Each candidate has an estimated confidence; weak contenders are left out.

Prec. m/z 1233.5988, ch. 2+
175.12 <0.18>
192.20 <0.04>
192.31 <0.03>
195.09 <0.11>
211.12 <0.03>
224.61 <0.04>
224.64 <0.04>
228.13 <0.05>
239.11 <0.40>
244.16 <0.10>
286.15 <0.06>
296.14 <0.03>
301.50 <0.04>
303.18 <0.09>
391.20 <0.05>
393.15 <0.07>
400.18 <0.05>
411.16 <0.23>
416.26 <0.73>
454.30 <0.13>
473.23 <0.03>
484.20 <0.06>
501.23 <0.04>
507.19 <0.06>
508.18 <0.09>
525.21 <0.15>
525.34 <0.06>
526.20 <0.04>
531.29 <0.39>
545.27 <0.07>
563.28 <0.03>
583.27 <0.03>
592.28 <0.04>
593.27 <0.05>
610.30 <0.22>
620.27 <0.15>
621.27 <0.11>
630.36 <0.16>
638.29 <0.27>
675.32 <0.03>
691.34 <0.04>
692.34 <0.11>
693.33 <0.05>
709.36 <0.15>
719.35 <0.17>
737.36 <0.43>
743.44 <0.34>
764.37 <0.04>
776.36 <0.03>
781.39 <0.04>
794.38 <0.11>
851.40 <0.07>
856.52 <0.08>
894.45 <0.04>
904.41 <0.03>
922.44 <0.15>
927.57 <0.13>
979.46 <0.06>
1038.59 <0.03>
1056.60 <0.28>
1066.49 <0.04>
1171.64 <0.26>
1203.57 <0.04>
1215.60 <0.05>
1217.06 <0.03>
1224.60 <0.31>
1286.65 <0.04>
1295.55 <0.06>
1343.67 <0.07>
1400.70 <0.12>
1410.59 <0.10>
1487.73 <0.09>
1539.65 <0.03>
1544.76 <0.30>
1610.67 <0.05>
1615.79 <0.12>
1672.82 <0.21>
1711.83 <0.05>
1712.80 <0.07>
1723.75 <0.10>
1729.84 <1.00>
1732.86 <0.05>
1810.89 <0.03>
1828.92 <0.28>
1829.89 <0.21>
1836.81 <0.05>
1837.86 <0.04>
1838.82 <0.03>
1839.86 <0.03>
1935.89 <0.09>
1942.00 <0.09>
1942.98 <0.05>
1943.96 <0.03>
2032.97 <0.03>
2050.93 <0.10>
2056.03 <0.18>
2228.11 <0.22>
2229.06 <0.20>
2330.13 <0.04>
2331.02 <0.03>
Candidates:
#1 HTGDNLVGGAGSGGDDEAILVDLQR [almost certain]
Error: +1.9 ppm | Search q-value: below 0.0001 | From protein: TerD family protein (OGH68_08500, A0ABY6I3G1) | Measured neutral mass: 2465.183 Da
Fragment matches: [(175.12, "y1 +R"), (303.18, "y2 +Q"), (416.26, "y3 +L"), (531.29, "y4 +D"), (630.36, "y5 +V"), (743.44, "y6 +L"), (856.52, "y7 +I"), (927.57, "y8 +A"), (1056.60, "y9 +E"), (1171.64, "y10 +D"), (1286.65, "y11 +D"), (1343.67, "y12 +G"), (1400.70, "y13 +G"), (1487.73, "y14 +S"), (1544.76, "y15 +G"), (1615.79, "y16 +A"), (1672.82, "y17 +G"), (1729.84, "y18 +G"), (1942.00, "y20 +LV"), (2056.03, "y21 +N"), (239.11, "b2 +HT"), (296.14, "b3 +G"), (411.16, "b4 +D"), (525.21, "b5 +N"), (638.29, "b6 +L"), (737.36, "b7 +V"), (794.38, "b8 +G"), (851.40, "b9 +G"), (922.44, "b10 +A"), (979.46, "b11 +G"), (1066.49, "b12 +S"), (1295.55, "b15 +GGD"), (1410.59, "b16 +D"), (1610.67, "b18 +EA"), (1723.75, "b19 +I"), (1935.89, "b21 +LV"), (2050.93, "b22 +D"), (286.15, "y2-NH3"), (1038.59, "y9-H2O"), (692.34, "y13-NH3++"), (764.37, "y15-NH3++"), (1711.83, "y18-H2O"), (1712.80, "y18-NH3"), (1810.89, "y19-H2O"), (393.15, "b4-H2O"), (507.19, "b5-H2O"), (508.18, "b5-NH3"), (620.27, "b6-H2O"), (621.27, "b6-NH3"), (719.35, "b7-H2O"), (776.36, "b8-H2O"), (211.12, "a2"), (610.30, "a6"), (709.36, "a7"), (894.45, "a10"), (1224.60, "precursor-H2O++"), (228.13, "internal-NL"), (400.18, "internal-GDNL")]

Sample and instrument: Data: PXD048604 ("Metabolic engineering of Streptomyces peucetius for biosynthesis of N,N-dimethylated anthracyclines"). Species sampled: Streptomyces peucetius subsp. caesius. Cleaved with trypsin. The peptide ions were fragmented by HCD; the mass spectrometer was Q Exactive HF.